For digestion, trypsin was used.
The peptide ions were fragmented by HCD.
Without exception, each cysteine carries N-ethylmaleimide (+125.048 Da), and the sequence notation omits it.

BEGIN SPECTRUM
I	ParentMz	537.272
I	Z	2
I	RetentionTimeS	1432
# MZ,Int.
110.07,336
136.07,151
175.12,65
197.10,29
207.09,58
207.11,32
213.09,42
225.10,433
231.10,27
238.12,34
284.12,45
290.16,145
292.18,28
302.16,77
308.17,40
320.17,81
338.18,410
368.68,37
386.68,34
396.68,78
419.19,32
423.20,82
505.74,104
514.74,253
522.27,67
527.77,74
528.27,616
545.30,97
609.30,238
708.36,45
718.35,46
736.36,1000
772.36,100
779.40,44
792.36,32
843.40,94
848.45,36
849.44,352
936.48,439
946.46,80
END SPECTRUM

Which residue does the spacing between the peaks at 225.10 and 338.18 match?
The gap amounts to 113.08; the matching residue is leucine or isoleucine (L/I) at residue mass 113.08.

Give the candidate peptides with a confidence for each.
  HSIPTAEYR (confident, 99%)

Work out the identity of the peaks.
| m/z | ion |
|---|---|
| 110.07 | imm(H) |
| 136.07 | imm(Y) |
| 175.12 | y1 |
| 197.10 | a2 |
| 207.09 | b2-H2O |
| 225.10 | b2 |
| 320.17 | b3-H2O |
| 338.18 | b3 |
| 368.68 | b7++ |
| 528.27 | p-H2O++ |
| 708.36 | a7 |
| 718.35 | b7-H2O |
| 736.36 | b7 |
| 849.44 | y7 |
| 936.48 | y8 |

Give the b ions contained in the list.
b2, b3 and b7.

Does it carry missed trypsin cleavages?
It has none.

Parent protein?
RHTO0S08e04764g1_1 (RHTO0S_08e04764g, A0A061B764, Rhodotorula toruloides), residues 127 to 135; it is shared, with other genes numbering 1.

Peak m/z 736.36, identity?
At m/z 736.36 the ion is b7, which denotes the first 7 residues (HSIPTAE), charge 1+.